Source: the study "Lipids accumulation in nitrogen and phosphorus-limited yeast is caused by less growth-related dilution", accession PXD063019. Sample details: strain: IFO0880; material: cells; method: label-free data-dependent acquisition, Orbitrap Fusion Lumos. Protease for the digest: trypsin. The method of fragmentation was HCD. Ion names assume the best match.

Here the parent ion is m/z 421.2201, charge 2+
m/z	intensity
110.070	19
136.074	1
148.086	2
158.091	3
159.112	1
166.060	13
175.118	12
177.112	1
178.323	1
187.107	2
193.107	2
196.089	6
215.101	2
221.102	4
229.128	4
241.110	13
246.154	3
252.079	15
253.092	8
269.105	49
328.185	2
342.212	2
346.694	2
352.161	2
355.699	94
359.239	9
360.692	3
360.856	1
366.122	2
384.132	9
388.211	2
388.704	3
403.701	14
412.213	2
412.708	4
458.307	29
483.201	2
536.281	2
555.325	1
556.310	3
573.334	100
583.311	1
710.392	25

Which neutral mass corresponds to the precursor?
Computed: 840.426 Da. Method: (m/z − 1.00728) × 2.

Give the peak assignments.
175.118 = y1 | 246.154 = y2 | 359.239 = y3 | 458.307 = y4 | 573.334 = y5 | 710.392 = y6 | 355.699 = y6^2+ | 269.105 = b2 | 384.132 = b3 | 483.201 = b4 | 158.091 = y1-NH3 | 229.128 = y2-NH3 | 342.212 = y3-NH3 | 555.325 = y5-H2O | 556.310 = y5-NH3 | 346.694 = y6-H2O^2+ | 366.122 = b3-H2O | 241.110 = a2 | 412.213 = prec-H2O^2+ | 412.708 = prec-NH3^2+ | 187.107 = internal-DV-CO | 215.101 = internal-DV | 253.092 = internal-HD | 328.185 = internal-DVL | 352.161 = internal-HDV | 110.070 = imm H

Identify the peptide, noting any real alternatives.
1. MHDVLAR	99%

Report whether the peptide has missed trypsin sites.
No site was missed.

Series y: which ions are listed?
y1, y2, y3, y4, y5 and y6.

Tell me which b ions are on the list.
b2, b3 and b4.